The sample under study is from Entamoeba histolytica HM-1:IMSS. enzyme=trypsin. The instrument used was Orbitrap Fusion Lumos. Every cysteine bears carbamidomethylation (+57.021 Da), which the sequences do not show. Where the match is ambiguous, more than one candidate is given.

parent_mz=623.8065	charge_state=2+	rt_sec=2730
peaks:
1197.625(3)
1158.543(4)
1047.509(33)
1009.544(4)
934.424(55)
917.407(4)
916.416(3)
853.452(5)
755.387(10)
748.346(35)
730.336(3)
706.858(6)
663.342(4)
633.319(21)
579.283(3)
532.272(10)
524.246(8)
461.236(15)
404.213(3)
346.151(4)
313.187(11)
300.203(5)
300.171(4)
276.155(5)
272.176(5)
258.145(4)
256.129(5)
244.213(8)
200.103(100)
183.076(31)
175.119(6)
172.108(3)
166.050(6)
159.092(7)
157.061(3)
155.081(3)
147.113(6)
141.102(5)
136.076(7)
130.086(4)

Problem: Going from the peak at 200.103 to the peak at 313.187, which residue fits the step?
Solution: A residue mass of 113.084, that of leucine or isoleucine (L/I), matches the observed gap of 113.084.

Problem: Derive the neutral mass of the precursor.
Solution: Taking the proton mass 1.00728 off the m/z and then multiplying by 2 gives 1245.598 Da.

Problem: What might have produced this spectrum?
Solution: AQIWDTAGQEK
Est. probability: 99%

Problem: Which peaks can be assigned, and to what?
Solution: b2 = 200.103; y8 = 934.424; y7 = 748.346; y9 = 1047.509; b2-17 = 183.076; y6 = 633.319; y4 = 461.236; b3 = 313.187; y5 = 532.272; imm W = 159.092; y1 = 147.113; int IW-28 = 272.176; y2 = 276.155; int IW = 300.171; y10-17 = 1158.543; y2-18 = 258.145; y8-17 = 917.407; y1-17 = 130.086; y8-18 = 916.416; a2 = 172.108; y7-18 = 730.336; y3 = 404.213; y10-18^2 = 579.283

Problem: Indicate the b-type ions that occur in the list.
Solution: b2 and b3.

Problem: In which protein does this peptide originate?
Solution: Rab family GTPase (EHI_161030, C4M2S0), residues 59 to 69.

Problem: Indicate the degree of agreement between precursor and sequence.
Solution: Compared with the calculated m/z (623.8068), the error amounts to -0.4 ppm.